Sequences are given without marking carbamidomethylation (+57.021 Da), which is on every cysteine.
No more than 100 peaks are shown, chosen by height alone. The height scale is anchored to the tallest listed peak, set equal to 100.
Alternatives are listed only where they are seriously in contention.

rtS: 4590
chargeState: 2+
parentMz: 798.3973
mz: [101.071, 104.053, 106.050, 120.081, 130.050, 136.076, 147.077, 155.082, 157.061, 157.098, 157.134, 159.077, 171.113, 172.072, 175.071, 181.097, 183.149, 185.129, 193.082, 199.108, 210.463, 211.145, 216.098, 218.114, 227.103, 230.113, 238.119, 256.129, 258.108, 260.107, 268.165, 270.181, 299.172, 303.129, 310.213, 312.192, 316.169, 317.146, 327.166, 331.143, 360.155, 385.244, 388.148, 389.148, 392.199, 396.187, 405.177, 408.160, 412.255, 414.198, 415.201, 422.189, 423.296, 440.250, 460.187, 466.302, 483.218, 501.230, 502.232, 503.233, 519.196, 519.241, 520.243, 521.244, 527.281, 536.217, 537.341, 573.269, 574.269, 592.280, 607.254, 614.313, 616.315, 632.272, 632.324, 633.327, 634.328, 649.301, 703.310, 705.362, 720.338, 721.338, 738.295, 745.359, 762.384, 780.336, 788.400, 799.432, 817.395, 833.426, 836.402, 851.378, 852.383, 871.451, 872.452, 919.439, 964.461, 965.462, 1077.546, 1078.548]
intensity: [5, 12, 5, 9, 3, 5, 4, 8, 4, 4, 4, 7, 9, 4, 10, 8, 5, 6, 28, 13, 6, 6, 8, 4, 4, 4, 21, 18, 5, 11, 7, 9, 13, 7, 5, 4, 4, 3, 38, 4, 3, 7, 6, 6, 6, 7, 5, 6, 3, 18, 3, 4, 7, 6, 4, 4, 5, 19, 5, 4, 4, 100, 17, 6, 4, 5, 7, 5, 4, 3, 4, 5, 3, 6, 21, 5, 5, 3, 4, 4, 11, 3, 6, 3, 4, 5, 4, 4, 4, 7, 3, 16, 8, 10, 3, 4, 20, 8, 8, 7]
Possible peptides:
1. LAMQEFMLLPTGASS [99%]
Mods: none | Molecular formula: C70H114N16O22S2 | Monoisotopic mass: 1594.7735 Da | Share of listed intensity explained: 64% | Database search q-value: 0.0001 | Protein match: Enolase (LOC116297526, A0A6P8I1G4) | Position in protein: 209-223 | Specificity: one end was not made by the enzyme | Order not fixed by the main ion series: L1-A2, Q4-E5, T11-A13
Identified fragments: 519.241 -> y6+; 327.166 -> int(PTGA); 193.082 -> y2+; 238.119 -> int(PTG-H2O); 632.324 -> y7+; 964.461 -> b8+; 501.230 -> y6-H2O+; 256.129 -> int(PTG); 414.198 -> int(PTGAS); 520.243 -> y6+ isotope; 851.378 -> b7+; 104.053 -> Imm-M; 720.338 -> b6+; 175.071 -> y2-H2O+; 120.081 -> Imm-F; 1077.546 -> b9+; 852.383 -> b7+ isotope; 965.462 -> b8+ isotope; 216.098 -> int(GAS); 303.129 -> y4-H2O+; 1078.548 -> b9+ isotope; 408.160 -> int(EFM); 521.244 -> int(EFML); 185.129 -> b2+; 392.199 -> int(FML); 389.148 -> int(MQE); 405.177 -> int(QEF); 573.269 -> b5+; 502.232 -> y6-H2O+ isotope; 101.071 -> Imm-Q; 106.050 -> y1+; 614.313 -> y7-H2O+; 536.217 -> int(MQEF); 633.327 -> y7+ isotope; 316.169 -> b3+; 460.187 -> int(AMQE); 331.143 -> int(AMQ); 574.269 -> b5+ isotope; 230.113 -> int(TGA); 157.134 -> a2+; 422.189 -> y5+; 312.192 -> int(LPT); 703.310 -> b6-NH3+; 317.146 -> int(TGAS); 415.201 -> int(PTGAS) isotope; 721.338 -> b6+ isotope

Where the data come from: Material from Actinia fragacea was analysed. Sample conditions: extract: SDT buffer protein extract, trypsin digest. The protease used was trypsin. The spectra come from Q Exactive HF, and fragmentation was by HCD.